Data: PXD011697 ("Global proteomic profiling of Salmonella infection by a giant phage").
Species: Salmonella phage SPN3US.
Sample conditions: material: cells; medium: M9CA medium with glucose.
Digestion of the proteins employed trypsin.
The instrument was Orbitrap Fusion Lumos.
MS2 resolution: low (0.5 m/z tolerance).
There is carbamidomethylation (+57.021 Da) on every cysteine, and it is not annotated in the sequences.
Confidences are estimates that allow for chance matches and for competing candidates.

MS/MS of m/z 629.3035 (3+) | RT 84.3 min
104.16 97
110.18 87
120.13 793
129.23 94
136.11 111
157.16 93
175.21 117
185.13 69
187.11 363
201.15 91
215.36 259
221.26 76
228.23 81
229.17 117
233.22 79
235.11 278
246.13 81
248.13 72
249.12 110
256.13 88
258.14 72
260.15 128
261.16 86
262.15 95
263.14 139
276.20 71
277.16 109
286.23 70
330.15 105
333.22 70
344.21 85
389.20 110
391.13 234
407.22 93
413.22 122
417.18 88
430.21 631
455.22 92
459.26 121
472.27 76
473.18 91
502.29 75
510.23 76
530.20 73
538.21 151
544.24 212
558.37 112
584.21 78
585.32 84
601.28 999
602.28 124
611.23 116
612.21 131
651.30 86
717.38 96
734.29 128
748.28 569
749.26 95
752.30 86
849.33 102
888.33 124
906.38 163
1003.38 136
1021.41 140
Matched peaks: 175.21: y1 +R, 262.15: y2 +S, 333.22: y3 +A, 430.21: y4 +P, 544.24: y5 +N, 601.28: y6 +G, 849.33: y8 +TF, 906.38: y9 +G, 1021.41: y10 +D, 263.14: b2 +MM, 391.13: b3 +Q, 538.21: b4 +F, 651.30: b5 +L, 752.30: b6 +T, 413.22: y4-NH3, 584.21: y6-NH3, 1003.38: y10-H2O, 502.29: y10-H2O++, 734.29: b6-H2O, 235.11: a2, 748.28: y7 or y14++, 120.13: imm F, 602.28: y6 isotope
Match: MMQFLTLDGTFGNPASR
Probability: 99%
Modified residues: none
Elemental formula: C82H128N22O25S2
Theoretical neutral mass: 1884.8862 Da
Matched intensity: 56%
Observed mass: 1884.889 Da
Residues whose order the peaks leave open: T10-F11